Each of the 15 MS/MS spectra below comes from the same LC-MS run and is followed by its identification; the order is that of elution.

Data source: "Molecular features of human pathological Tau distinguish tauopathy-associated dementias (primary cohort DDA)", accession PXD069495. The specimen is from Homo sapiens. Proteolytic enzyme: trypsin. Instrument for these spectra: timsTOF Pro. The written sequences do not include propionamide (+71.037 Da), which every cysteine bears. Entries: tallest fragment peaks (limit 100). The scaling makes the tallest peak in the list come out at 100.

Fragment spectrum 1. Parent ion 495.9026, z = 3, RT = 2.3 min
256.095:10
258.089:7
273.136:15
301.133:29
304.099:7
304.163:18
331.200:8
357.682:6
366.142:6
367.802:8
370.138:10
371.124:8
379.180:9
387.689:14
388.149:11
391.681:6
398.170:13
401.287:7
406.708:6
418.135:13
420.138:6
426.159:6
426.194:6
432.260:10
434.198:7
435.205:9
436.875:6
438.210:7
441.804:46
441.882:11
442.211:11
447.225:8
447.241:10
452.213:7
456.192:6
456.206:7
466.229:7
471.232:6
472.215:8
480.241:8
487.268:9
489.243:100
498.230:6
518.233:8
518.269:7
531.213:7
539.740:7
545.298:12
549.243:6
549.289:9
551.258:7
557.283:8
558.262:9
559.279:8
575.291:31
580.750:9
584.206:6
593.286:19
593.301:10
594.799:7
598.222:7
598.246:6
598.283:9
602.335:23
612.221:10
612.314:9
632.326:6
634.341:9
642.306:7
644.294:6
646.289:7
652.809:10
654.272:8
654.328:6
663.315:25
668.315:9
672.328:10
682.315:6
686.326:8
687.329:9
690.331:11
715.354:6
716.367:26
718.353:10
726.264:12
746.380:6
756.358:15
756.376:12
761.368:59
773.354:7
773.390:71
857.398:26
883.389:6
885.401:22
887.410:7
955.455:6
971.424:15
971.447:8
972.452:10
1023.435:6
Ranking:
1) YHTINGHNCEVK: probable, 90%
From protein: Heterogeneous nuclear ribonucleoprotein A3 (HNRNPA3, P51991)
Protein's organism: Homo sapiens
Neutral mass: 1484.686 Da
Order taken from the database: Y1-H2, T3-I4, N8-K12
Fragment annotation:
y5: 663.315
y7: 857.398
y8: 971.447
y10++: 593.286
b2: 301.133
b6: 686.326
y5-NH3: 646.289
y6-H2O++: 391.681
y11-H2O++: 652.809
b6-H2O: 668.315
a2: 273.136
y8 iso1: 972.452
Probable second peptide in the scan: DTGNIGQER, charge 2, m/z 495.24; its peaks: y2 304.163, b4 388.149, y4 489.243, y6 716.367, y7 773.390

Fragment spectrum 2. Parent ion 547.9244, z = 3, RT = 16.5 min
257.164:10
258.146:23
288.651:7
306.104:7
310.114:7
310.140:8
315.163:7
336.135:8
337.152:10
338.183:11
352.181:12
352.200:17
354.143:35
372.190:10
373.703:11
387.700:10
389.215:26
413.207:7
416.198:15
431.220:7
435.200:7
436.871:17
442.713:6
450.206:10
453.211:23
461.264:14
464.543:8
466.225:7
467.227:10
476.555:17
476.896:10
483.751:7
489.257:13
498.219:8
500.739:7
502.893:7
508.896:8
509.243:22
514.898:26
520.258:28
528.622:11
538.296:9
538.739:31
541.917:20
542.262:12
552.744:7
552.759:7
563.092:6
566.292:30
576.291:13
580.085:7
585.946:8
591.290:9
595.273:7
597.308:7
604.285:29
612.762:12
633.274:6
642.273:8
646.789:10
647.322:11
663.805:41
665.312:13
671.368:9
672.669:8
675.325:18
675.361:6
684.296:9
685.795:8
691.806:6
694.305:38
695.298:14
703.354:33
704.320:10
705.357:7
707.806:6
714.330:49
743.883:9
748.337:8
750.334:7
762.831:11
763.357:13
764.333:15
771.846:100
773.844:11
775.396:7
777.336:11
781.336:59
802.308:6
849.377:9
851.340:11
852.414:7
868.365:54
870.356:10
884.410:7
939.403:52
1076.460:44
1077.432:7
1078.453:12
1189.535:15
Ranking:
1) VDTHIHASSCMNQK: secure, 99%
From protein: AMP deaminase 2 (AMPD2, Q01433)
Protein's organism: Homo sapiens
Neutral mass: 1640.751 Da
Order taken from the database: none
Fragment annotation:
y3: 389.215
y4: 520.258
y5: 694.305
y6: 781.336
y7: 868.365
y8: 939.403
y9: 1076.460
y9++: 538.739
y10: 1189.535
y10++: 595.273
y11++: 663.805
y12++: 714.330
y12+++: 476.555
y13++: 771.846
y13+++: 514.898
b4: 453.211
b5: 566.292
b6: 703.354
b6++: 352.181
b7++: 387.700
b8++: 431.220
b12++: 684.296
b13++: 748.337
y2-NH3: 258.146
y3-NH3: 372.190
y7-NH3: 851.340
y13-H2O++: 762.831
b4-H2O: 435.200
b10-H2O++: 552.744
a5: 538.296
a6: 675.361
prec-H2O+++: 541.917
internal THI: 352.200
internal DTH: 354.143
internal DTHI: 467.227
internal THIH: 489.257

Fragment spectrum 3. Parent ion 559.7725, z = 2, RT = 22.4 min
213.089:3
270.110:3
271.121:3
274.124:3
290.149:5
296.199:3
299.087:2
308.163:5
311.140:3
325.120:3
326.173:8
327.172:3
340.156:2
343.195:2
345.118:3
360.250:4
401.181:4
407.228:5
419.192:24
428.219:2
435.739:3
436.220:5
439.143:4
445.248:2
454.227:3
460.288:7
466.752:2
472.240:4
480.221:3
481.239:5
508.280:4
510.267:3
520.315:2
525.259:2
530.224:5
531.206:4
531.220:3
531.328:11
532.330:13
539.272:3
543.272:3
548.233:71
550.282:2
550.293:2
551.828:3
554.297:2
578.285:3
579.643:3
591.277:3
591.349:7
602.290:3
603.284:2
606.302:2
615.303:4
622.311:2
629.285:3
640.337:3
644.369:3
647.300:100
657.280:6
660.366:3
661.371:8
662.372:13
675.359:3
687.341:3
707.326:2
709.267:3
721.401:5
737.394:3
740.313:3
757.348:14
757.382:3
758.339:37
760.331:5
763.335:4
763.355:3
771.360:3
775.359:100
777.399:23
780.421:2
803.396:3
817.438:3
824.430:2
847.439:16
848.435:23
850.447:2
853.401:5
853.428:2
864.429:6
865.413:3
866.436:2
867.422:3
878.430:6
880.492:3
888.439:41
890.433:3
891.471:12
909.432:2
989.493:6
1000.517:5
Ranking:
1) ETLQVEEDR: secure, 99%
From protein: Cilia- and flagella-associated protein 263 (CFAP263, Q9H0I3)
Protein's organism: Homo sapiens
Neutral mass: 1117.530 Da
Order taken from the database: D8-R9
Fragment annotation:
y2: 290.149
y3: 419.192
y4: 548.233
y5: 647.300
y6: 775.359
y7: 888.439
y8: 989.493
b4: 472.240
y3-H2O: 401.181
y4-H2O: 530.224
y4-NH3: 531.206
y5-H2O: 629.285
y6-H2O: 757.348
y6-NH3: 758.339
y7-NH3++: 436.220
b2-H2O: 213.089
b3-H2O: 326.173
b4-H2O: 454.227

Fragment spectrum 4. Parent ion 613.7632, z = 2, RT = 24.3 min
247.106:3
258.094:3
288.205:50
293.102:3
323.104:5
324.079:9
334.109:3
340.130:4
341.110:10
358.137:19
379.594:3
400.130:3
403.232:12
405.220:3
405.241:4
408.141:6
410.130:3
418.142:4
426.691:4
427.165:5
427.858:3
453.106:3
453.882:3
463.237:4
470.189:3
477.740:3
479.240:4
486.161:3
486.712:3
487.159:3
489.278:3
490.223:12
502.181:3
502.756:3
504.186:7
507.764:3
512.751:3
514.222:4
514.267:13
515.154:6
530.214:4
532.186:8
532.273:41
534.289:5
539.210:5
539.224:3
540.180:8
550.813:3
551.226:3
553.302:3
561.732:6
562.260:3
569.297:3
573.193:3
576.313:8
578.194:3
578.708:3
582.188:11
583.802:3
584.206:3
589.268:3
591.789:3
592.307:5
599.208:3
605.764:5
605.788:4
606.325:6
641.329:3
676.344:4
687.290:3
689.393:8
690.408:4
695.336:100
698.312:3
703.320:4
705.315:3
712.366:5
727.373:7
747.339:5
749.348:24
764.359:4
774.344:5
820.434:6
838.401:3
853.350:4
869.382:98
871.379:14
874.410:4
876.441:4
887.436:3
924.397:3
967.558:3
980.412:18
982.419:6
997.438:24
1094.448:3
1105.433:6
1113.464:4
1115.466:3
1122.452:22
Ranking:
1) NDQCYEDIR: secure, 99%
From protein: Coronin-1B (CORO1B, Q9BR76)
Protein's organism: Homo sapiens
Neutral mass: 1225.512 Da
Order taken from the database: N1-D2, I8-R9
Fragment annotation:
y2: 288.205
y3: 403.232
y4: 532.273
y5: 695.336
y6: 869.382
y7: 997.438
b3: 358.137
b4: 532.186
y4-H2O: 514.267
y7-NH3: 980.412
y7-H2O++: 490.223
y8-H2O: 1094.448
b3-H2O: 340.130
b3-NH3: 341.110
b4-NH3: 515.154
a4: 504.186
internal YED: 408.141
internal DQC: 418.142
internal CYED: 582.188

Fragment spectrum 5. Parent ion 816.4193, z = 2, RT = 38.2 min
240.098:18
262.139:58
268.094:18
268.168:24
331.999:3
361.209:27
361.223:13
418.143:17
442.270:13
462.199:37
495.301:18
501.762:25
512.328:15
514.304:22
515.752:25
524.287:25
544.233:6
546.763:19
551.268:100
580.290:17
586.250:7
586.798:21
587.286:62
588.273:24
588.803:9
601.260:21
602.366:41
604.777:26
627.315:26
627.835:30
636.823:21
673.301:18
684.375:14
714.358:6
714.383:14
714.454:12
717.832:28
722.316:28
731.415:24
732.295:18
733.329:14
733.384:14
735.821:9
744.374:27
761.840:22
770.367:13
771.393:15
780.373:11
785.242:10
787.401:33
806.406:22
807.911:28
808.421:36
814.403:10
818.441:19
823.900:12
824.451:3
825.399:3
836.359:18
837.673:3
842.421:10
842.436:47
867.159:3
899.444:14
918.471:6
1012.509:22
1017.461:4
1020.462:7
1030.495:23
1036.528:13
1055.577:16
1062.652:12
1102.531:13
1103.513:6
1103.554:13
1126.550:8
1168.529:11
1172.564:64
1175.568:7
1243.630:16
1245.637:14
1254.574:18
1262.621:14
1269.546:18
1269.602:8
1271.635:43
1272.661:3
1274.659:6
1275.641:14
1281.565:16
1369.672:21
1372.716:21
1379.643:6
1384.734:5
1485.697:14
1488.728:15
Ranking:
1) RAAQLCGAGMAAVVDK: secure, 99%
From protein: Hexokinase-1 (HK1, P19367)
Protein's organism: Homo sapiens
Neutral mass: 1630.824 Da
Order taken from the database: R1-L5, D15-K16
Fragment annotation:
y2: 262.139
y3: 361.209
y7: 733.384
y10: 918.471
y11++: 546.763
b6: 714.383
b7: 771.393
b8: 842.436
b9: 899.444
b10: 1030.495
b10++: 515.752
b11++: 551.268
b12: 1172.564
b12++: 586.798
b13: 1271.635
y4-H2O: 442.270
b8-NH3: 825.399
b13-H2O++: 627.315
prec-NH3++: 807.911

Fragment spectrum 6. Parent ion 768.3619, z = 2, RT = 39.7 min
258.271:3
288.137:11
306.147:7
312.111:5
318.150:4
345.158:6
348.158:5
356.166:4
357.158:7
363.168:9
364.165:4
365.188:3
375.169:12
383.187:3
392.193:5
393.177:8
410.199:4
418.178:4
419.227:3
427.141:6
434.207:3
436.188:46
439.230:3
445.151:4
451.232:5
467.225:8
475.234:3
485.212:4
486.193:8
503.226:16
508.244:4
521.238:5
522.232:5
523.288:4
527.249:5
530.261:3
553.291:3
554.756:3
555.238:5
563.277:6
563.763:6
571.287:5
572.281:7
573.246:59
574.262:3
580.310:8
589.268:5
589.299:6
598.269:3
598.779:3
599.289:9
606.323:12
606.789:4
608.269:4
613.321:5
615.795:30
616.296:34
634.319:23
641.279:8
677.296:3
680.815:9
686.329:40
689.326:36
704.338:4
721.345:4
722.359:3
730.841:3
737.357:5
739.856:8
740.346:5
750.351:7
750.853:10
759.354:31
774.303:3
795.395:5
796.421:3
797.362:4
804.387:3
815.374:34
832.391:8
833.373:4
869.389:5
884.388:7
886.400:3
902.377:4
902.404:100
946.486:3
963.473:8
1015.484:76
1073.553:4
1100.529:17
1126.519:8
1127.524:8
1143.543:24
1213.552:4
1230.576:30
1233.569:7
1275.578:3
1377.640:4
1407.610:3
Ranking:
1) GTFSQLSELHCDK: secure, 99%
From protein: Hemoglobin subunit delta (HBD, P02042)
Protein's organism: Homo sapiens
Neutral mass: 1534.709 Da
Order taken from the database: C11-K13
Fragment annotation:
y3: 436.188
y4: 573.246
y5: 686.329
y6: 815.374
y7: 902.404
y8: 1015.484
y8++: 508.244
y9: 1143.543
y9++: 572.281
y10: 1230.576
y10++: 615.795
y11: 1377.640
y11++: 689.326
y12++: 739.856
b3: 306.147
b4: 393.177
b5: 521.238
b6: 634.319
b7: 721.345
b9: 963.473
b10: 1100.529
y3-H2O: 418.178
y4-H2O: 555.238
y6-H2O: 797.362
y7-H2O: 884.388
y9-NH3: 1126.519
y9-H2O++: 563.277
y9-NH3++: 563.763
y10-NH3: 1213.552
y10-H2O++: 606.789
y11-NH3++: 680.815
y12-H2O++: 730.841
b3-H2O: 288.137
b4-H2O: 375.169
b5-H2O: 503.226
b7-NH3: 704.338
b8-H2O: 832.391
b8-NH3: 833.373
a6: 606.323
prec-H2O++: 759.354
internal HC: 312.111
internal FSQ-H2O: 345.158
internal FSQ: 363.168
internal HCD: 427.141
internal SELH: 467.225
y10++ iso1: 616.296
y9-NH3 iso1: 1127.524

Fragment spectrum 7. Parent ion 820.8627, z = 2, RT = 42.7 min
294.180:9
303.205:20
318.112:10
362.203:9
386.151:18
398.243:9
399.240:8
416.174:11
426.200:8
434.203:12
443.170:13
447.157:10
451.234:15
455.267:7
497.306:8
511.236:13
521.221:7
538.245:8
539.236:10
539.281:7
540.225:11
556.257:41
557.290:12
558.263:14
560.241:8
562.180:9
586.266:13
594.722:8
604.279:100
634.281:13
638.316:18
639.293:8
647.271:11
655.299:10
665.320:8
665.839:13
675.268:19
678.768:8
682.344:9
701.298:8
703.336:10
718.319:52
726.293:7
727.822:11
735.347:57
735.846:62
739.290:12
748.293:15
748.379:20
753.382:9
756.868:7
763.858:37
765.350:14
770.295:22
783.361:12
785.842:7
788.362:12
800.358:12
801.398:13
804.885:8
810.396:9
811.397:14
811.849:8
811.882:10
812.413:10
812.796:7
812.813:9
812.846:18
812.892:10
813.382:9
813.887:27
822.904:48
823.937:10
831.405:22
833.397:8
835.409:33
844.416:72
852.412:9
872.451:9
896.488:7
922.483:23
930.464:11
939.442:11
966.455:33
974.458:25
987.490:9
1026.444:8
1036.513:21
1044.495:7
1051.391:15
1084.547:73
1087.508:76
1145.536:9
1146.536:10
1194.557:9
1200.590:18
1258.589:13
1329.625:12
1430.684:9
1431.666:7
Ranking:
1) ADMEDLMSSKDDVGK: probable, 90%
From protein: Myosin-10 (MYH10, P35580)
Protein's organism: Homo sapiens
Neutral mass: 1639.711 Da
Order taken from the database: A1-D2, S9-D12, V13-K15
Fragment annotation:
y3: 303.205
y7: 748.379
y8: 835.409
y9: 966.455
y11: 1194.557
y13++: 727.822
b3: 318.112
b4: 447.157
b5: 562.180
b6: 675.268
b14-NH3++: 739.290
a6: 647.271
prec-H2O++: 811.849

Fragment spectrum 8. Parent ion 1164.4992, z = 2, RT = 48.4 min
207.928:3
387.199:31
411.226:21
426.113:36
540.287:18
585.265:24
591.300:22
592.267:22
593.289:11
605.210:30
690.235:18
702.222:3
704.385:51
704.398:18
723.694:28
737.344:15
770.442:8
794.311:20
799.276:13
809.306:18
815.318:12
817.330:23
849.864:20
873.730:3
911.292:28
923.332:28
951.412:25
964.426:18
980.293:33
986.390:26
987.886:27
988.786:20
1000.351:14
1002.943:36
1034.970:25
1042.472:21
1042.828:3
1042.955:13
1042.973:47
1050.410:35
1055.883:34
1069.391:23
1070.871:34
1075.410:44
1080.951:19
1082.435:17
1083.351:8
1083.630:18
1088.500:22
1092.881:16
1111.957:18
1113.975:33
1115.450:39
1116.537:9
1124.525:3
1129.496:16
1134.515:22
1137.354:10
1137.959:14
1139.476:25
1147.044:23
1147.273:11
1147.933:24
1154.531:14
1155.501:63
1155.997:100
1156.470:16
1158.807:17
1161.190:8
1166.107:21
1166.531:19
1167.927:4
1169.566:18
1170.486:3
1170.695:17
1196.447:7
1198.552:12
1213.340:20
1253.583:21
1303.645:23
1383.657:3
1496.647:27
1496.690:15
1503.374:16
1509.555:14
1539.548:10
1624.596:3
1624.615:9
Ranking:
1) EDEEESLNEVGYDDIGGCRK: probable, 90%
From protein: Transitional endoplasmic reticulum ATPase (VCP, P55072)
Protein's organism: Homo sapiens
Neutral mass: 2326.984 Da
Order taken from the database: E1-D2, E3-L7, N8-E9, G11-D14, G16-K20
Fragment annotation:
y5: 591.300
y6: 704.385
y10: 1154.531
y11: 1253.583
y13: 1496.690
y18++: 1042.472
b9: 1075.410
b14: 1624.615
b10-H2O: 1156.470
b19-H2O++: 1082.435
prec-H2O++: 1155.501
prec-NH3++: 1155.997
y18++ iso1: 1042.973

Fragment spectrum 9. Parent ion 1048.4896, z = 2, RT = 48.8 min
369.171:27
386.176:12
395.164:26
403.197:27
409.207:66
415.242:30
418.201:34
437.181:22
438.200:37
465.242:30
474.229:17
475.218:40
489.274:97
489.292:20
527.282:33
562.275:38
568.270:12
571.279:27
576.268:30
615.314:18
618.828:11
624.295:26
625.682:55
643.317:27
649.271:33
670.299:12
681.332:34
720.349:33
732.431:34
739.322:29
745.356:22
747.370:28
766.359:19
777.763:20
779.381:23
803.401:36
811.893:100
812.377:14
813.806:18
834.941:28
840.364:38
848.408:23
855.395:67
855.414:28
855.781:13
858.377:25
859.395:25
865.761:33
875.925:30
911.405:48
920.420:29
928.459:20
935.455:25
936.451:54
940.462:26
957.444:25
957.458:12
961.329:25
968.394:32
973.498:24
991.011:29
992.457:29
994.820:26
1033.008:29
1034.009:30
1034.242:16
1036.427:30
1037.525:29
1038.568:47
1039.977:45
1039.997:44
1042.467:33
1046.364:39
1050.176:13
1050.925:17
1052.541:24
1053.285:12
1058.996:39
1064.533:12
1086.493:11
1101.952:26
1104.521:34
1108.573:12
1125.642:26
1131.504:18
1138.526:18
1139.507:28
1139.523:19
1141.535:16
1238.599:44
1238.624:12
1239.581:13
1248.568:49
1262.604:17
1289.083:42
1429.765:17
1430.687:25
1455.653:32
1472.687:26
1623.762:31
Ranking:
1) GSLESPATDVFGSTEEGEKR: secure, 99%
From protein: 26S proteasome non-ATPase regulatory subunit 12 (PSMD12, O00232)
Protein's organism: Homo sapiens
Neutral mass: 2094.965 Da
Order taken from the database: G1-E4, A7-D9, G17-R20
Fragment annotation:
y4: 489.274
y6: 747.370
y7: 848.408
y8: 935.455
y9: 992.457
y10: 1139.523
y11: 1238.599
y15++: 811.893
y16++: 855.395
b5: 474.229
b6: 571.279
b9: 858.377
b10: 957.458
b11: 1104.521
b13: 1248.568
y17-NH3++: 911.405
b4-H2O: 369.171
b7-H2O: 624.295
b9-H2O: 840.364
b11-H2O: 1086.493
prec-NH3++: 1039.977

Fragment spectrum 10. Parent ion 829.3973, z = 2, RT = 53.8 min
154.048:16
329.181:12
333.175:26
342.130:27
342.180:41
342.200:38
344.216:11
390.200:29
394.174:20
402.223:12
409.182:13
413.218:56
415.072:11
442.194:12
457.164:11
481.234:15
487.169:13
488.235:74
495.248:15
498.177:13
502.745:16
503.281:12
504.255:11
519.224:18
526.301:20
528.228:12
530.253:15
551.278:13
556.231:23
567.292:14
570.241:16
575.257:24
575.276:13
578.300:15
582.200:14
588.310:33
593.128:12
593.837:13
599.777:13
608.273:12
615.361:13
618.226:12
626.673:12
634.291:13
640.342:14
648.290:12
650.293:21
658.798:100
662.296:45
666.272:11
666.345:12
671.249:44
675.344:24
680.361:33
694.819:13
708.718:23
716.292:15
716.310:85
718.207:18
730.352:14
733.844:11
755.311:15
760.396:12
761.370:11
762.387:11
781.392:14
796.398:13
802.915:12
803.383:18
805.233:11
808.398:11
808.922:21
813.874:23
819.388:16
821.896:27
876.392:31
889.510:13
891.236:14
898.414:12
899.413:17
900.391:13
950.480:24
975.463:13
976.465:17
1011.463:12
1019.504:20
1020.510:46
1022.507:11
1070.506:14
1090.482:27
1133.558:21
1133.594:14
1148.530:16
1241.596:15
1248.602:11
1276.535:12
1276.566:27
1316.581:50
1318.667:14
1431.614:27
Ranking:
1) LLDPEDVDVSSPDEK: secure, 99%
From protein: Dystonin (DST, Q03001)
Protein's organism: Homo sapiens
Neutral mass: 1656.780 Da
Order taken from the database: P4-E5, P12-K15
Fragment annotation:
y4: 488.235
y5: 575.276
y6: 662.296
y7: 761.370
y8: 876.392
y9: 975.463
y10: 1090.482
y12: 1316.581
y12++: 658.798
y13: 1431.614
y13++: 716.310
b3: 342.200
y12-NH3++: 650.293
internal DPE: 342.130
Probable second peptide in the scan: NQVALNPQNTVFDAK, charge 2, m/z 829.93; its peaks: y3 333.175, b3 342.180, b5 526.301, b6 640.342, y6 680.361, y10 1133.558

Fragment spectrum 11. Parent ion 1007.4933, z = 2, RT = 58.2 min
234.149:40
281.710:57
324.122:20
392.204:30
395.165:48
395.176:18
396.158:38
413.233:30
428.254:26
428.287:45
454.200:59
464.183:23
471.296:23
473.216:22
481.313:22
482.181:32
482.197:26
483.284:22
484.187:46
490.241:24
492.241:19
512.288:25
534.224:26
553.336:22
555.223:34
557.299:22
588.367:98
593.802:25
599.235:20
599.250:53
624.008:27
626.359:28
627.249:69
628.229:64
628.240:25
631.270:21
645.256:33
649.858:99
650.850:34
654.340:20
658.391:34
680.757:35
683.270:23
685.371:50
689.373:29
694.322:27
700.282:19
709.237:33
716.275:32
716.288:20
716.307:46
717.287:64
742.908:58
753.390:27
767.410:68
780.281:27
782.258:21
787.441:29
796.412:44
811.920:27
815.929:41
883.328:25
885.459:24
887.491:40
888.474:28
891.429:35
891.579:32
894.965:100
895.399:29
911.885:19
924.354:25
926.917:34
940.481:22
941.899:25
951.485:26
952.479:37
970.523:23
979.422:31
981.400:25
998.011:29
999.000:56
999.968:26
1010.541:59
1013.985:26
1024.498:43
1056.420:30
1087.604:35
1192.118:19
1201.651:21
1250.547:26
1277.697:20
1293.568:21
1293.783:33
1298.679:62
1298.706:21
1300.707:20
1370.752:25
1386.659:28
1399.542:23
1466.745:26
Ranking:
1) (-17.03)-QDPASYAPDAKPSDLQLSK: probable, 90%
From protein: Membrane protein MLC1 (MLC1, Q15049)
Protein's organism: Homo sapiens
Neutral mass: 2012.972 Da
Order taken from the database: Q1-P3, D9-K11, P12-D14, L15-L17, S18-K19
Fragment annotation:
y2: 234.149
y5: 588.367
y8: 887.491
y11: 1201.651
y12: 1298.706
y12++: 649.858
y13++: 685.371
b3: 324.122
b4: 395.165
b5: 482.197
b6: 645.256
b7: 716.288
y17-H2O++: 885.459
b5-H2O: 464.183
b6-H2O: 627.249
b6-NH3: 628.229
b10-H2O: 981.400
b13-H2O: 1293.568
prec-NH3++: 999.000

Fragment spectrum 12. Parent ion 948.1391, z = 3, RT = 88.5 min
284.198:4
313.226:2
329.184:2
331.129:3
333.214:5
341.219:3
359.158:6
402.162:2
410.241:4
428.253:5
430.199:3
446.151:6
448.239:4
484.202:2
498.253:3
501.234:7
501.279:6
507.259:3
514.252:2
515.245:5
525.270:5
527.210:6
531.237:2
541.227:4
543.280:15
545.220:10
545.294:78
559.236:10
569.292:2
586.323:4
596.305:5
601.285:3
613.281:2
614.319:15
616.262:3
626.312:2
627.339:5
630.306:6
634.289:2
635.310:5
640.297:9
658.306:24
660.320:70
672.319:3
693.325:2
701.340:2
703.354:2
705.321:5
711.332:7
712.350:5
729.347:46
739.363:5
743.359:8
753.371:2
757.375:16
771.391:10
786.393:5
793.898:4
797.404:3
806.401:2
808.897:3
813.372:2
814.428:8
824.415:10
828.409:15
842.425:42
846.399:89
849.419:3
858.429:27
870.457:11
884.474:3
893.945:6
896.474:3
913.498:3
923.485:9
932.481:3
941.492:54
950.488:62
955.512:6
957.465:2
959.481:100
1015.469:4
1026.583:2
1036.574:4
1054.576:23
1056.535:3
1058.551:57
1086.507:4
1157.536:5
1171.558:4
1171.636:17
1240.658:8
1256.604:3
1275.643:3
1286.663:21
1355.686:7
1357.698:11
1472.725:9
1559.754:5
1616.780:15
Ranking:
1) NM(+15.99)ITGTAPLDGCILVVAANDGPMPQTR: probable, 90%
From protein: Elongation factor Tu, mitochondrial (TUFM, P49411)
Protein's organism: Homo sapiens
Neutral mass: 2841.395 Da
Order taken from the database: N1-T6, P8-L14, N19-D20, G21-M23, P24-R27
Fragment annotation:
y4: 501.279
y7: 786.393
y9: 1015.469
y10: 1086.507
y11: 1157.536
y12: 1256.604
y13: 1355.686
b6: 634.289
b7: 705.321
y5-H2O: 614.319
y6-NH3: 712.350

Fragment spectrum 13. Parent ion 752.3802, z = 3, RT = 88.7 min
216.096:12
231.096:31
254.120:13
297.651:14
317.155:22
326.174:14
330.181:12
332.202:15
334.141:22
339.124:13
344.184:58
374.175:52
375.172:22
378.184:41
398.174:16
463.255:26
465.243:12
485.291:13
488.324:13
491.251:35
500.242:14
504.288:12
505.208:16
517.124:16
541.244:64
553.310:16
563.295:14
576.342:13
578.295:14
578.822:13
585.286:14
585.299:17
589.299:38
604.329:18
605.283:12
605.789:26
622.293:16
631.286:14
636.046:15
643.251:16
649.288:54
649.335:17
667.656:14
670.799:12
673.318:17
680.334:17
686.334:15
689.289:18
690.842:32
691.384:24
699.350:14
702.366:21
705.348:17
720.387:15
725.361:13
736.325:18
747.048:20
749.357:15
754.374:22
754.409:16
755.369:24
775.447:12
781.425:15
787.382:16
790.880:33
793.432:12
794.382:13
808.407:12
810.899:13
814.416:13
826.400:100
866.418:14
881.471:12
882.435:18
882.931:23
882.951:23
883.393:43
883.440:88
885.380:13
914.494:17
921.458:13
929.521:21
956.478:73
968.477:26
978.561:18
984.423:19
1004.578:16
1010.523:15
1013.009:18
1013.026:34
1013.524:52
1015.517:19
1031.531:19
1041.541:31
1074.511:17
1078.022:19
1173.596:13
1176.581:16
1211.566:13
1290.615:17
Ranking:
1) TELFIAAEGIHTGQFVYCGK: secure, 99%
From protein: Large ribosomal subunit protein uL2 (RPL8, P62917)
Protein's organism: Homo sapiens
Neutral mass: 2254.119 Da
Order taken from the database: T1-E2, G9-I10, H11-Q14, C18-K20
Fragment annotation:
y3: 378.184
y4: 541.244
y6: 787.382
y10++: 605.789
y12++: 690.842
y13++: 755.369
y14++: 790.880
y15++: 826.400
y16++: 882.931
y17++: 956.478
y18++: 1013.009
b2: 231.096
b3: 344.184
b4: 491.251
b5: 604.329
b15++: 808.407
b3-H2O: 326.174
a4: 463.255
a5: 576.342

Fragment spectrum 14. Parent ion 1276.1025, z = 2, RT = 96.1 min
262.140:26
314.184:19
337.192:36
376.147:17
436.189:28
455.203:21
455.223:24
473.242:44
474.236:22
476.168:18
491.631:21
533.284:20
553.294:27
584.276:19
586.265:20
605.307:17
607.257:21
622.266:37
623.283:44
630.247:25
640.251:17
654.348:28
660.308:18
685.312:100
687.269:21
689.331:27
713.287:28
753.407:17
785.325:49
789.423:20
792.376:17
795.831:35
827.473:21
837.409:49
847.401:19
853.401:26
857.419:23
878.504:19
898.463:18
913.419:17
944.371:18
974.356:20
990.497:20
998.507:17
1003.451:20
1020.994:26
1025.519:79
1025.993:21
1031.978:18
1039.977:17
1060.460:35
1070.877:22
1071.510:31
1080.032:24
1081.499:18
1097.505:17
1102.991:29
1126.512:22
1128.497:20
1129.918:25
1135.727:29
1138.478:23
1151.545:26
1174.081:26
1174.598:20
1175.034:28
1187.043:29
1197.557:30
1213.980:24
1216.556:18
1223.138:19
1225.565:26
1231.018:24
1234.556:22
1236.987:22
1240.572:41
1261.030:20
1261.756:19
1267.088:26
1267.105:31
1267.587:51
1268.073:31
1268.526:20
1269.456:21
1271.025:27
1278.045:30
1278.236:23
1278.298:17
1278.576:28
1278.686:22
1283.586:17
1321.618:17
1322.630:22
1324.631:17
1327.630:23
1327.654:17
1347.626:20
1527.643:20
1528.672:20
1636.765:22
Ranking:
1) TGLSNPDGLAVDWVGGNLYWCDK: probable, 90%
From protein: Prolow-density lipoprotein receptor-related protein 1 (LRP1, Q07954)
Protein's organism: Homo sapiens
Neutral mass: 2550.190 Da
Order taken from the database: T1-N5, P6-D7, G8-V11, D12-W13, G15-L18, D22-K23
Fragment annotation:
y2: 262.140
y3: 436.189
y4: 622.266
y5: 785.325
y9: 1126.512
y10: 1225.565
y18++: 1039.977
b5: 473.242
b7: 685.312
b11: 1025.519
y22-H2O++: 1216.556
b5-H2O: 455.223
b9-H2O: 837.409
b17-NH3: 1636.765
prec-H2O++: 1267.088
prec-NH3++: 1267.587
internal PDGLAV: 553.294

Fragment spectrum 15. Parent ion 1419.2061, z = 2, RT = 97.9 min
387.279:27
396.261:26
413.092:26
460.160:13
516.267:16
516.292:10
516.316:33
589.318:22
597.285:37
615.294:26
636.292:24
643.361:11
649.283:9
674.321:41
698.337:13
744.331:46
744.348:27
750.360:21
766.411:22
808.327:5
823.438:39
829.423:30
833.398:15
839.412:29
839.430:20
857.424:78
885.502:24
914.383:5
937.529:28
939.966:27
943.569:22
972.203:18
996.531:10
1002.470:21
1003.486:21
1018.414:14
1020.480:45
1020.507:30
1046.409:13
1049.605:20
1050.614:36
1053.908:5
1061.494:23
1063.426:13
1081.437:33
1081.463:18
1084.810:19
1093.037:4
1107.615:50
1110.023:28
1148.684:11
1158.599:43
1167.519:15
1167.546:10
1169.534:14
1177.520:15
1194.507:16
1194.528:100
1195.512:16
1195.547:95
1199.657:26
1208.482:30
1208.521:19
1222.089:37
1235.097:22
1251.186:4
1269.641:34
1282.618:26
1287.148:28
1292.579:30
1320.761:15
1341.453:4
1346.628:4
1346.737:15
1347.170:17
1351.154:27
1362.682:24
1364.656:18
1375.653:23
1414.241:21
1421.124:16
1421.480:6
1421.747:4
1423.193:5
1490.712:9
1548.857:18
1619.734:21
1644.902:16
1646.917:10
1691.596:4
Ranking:
1) EGILSDEIYCPPETAVLLGSYAVQAK: probable, 90%
From protein: Ezrin (EZR, P15311)
Protein's organism: Homo sapiens
Neutral mass: 2836.398 Da
Order taken from the database: E1-I3, L4-D6, P11-E13, T14-A15, S20-Y21, A22-K26
Fragment annotation:
y5: 516.316
y7: 766.411
y8: 823.438
y10: 1049.605
y11: 1148.684
y13: 1320.761
y23++: 1269.641
b6: 615.294
b7: 744.348
b8: 857.424
b9: 1020.480
b10: 1194.528
b6-H2O: 597.285
b8-H2O: 839.412
b9-H2O: 1002.470